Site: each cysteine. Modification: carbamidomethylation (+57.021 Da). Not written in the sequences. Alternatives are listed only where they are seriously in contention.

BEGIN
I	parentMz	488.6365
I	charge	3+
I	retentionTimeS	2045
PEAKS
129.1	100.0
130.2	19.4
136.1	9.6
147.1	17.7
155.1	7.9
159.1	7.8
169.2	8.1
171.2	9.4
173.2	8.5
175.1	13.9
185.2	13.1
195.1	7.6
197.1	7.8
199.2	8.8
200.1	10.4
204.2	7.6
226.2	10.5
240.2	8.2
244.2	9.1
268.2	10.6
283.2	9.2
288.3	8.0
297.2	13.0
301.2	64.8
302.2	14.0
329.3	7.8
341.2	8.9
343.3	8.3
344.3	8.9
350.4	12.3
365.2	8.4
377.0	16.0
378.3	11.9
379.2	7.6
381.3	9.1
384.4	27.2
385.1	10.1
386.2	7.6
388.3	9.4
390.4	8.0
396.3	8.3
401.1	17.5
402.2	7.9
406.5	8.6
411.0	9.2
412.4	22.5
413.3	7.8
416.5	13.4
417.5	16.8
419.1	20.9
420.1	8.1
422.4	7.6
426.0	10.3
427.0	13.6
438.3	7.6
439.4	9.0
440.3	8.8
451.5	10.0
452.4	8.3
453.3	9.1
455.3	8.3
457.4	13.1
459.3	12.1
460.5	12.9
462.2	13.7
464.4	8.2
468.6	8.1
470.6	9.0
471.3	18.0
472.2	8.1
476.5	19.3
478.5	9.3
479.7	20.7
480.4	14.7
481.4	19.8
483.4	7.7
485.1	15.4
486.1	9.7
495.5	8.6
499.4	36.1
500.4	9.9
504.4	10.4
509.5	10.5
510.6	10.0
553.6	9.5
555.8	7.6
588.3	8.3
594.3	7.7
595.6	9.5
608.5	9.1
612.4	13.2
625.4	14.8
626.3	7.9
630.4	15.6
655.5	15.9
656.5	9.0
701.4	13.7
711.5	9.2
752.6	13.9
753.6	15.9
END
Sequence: KNITPAKVIPTPGK
Conf.: 99%
Chemical formula: C67H118N18O18
Monoisotopic mass: 1462.8871 Da
Explained intensity: 29%
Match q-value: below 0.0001
Protein match: Nucleolin (Ncl, P09405)
Measured neutral mass: 1462.888 Da
Assigned peaks: 129.1 = y1-H2O | 147.1 = y1 | 204.2 = y2 | 226.2 = b2-NH3 | 283.2 = y3-H2O | 301.2 = y3 | 427.0 = b8^2 | 481.4 = y5-H2O | 483.4 = b9^2 | 499.4 = y5 | 500.4 = y5 13C | 504.4 = y10^2 | 594.3 = y6-H2O | 612.4 = y6 | 625.4 = b6 | 626.3 = b6 13C | 711.5 = y7 | 753.6 = b7

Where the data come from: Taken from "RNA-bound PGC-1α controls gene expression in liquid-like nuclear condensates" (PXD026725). Source species: Mus musculus. Proteins were subjected to digestion with trypsin. Fragments were measured at unit resolution, so match them within 0.5 m/z.